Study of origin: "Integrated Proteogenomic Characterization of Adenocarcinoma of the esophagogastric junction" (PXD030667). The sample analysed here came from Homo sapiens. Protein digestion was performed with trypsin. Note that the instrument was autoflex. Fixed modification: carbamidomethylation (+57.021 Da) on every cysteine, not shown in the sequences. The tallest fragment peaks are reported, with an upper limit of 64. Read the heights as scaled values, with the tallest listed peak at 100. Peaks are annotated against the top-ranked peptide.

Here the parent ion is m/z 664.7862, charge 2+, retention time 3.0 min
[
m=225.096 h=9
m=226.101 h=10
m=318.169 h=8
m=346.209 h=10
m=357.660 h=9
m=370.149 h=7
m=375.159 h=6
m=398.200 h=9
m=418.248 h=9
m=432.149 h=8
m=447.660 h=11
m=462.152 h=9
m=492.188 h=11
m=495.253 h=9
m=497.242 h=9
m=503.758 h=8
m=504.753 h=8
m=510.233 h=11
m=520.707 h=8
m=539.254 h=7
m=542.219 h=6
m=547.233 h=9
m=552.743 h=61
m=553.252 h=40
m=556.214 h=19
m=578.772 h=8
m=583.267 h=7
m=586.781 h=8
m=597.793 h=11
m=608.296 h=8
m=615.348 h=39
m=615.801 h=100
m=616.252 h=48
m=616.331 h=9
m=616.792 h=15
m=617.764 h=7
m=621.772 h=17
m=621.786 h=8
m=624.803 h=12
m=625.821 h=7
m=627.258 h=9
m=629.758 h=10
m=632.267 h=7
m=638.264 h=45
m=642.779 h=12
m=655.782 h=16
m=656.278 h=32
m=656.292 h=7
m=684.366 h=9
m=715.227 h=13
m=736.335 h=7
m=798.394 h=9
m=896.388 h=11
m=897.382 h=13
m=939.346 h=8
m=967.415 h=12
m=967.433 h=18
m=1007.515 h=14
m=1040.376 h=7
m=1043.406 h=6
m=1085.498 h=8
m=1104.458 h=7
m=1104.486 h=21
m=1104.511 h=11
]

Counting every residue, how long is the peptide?
Residue count: 13.

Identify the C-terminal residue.
Lysine (K).

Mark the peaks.
346.21 y4; 615.35 y7 +PTA; 896.39 y9 +NS(ph); 967.43 y10 +A; 1104.49 y11 +H; 552.74 y11^2; 225.10 b2 +SH; 547.23 b5 +HAN; 492.19 b9^2; 1040.38 b10 +G; 520.71 b10^2; 556.21 b11^2 +A; 684.37 y8-98; 503.76 y11-98^2; 616.25 b6-98; 447.66 b8-18^2; 615.80 precursor-98^2; 655.78 precursor-18^2; 656.28 precursor-17^2; 398.20 int PTAGA

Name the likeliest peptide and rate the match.
SHHANS(ph)PTAGAAK
Probability: 99%

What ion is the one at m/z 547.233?
m/z 547.233 is assigned as b5, that is, the first 5 residues (SHHAN), charge 1+.

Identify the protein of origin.
Microtubule-associated protein RP/EB family member 2 (MAPRE2, Q15555), residues 195 to 207.

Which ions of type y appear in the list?
y4, y7, y9, y10 and y11.